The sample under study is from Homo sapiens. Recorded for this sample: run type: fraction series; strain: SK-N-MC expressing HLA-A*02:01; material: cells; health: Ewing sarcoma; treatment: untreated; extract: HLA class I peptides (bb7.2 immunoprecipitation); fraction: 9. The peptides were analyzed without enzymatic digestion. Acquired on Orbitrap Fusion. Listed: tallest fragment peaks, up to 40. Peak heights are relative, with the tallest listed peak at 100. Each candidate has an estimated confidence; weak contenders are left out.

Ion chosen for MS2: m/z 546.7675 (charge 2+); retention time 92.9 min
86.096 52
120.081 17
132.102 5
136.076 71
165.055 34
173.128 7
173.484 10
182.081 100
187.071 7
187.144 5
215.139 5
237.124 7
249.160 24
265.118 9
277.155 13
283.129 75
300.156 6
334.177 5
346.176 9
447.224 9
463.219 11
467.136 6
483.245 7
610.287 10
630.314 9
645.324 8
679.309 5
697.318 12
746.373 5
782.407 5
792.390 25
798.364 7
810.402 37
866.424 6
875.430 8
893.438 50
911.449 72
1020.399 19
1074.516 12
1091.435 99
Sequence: YLGEFSITY
Probability: 99%
Calculated mass: 1091.5175 Da
Precursor error: +2.7 ppm
Intensity explained: 73%
Bonds covered: 7 of 8
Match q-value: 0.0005
Source protein: Small ribosomal subunit protein uS19 (RPS15, P62841)
Location: 115-123
Taxon: Homo sapiens
Observed mass: 1091.520 Da
Residues the ladder does not order: Y1-L2
Peak assignments: 182.081 = y(1), 283.129 = y(2), 911.449 = b(8), 136.076 = immonium Y, 86.096 = immonium L/I, 893.438 = b(8)-H2O, 810.402 = b(7), 792.390 = b(7)-H2O, 249.160 = a(2), 120.081 = immonium F, 277.155 = b(2), 697.318 = b(6), 463.219 = b(4), 610.287 = b(5), 447.224 = internal-LGEF, 265.118 = y(2)-H2O, 630.314 = y(5), 483.245 = y(4), 798.364 = y(7)-H2O, 187.071 = internal-GE, 300.156 = internal-LGE, 215.139 = internal-IT, 782.407 = a(7), 334.177 = b(3), 187.144 = internal-IT-CO, 679.309 = b(6)-H2O